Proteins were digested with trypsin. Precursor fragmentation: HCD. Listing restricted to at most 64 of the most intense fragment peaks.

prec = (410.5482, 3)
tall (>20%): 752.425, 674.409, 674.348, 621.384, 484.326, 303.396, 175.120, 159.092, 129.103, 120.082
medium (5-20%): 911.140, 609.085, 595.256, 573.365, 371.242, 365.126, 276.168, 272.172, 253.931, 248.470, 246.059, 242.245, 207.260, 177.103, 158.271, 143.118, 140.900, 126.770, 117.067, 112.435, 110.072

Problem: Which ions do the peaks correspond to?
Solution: y1 +R at 175.120, y2 +P at 272.172, y3 +V at 371.242, y4 +L at 484.326, y5 +H at 621.384, y6 +M at 752.425, a2 at 117.067, Imm-H at 110.072, Imm-F at 120.082, Imm-W at 159.092

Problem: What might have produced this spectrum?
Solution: SGFWMHLVPR (confident, 99%)

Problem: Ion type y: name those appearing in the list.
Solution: y1, y2, y3, y4, y5 and y6.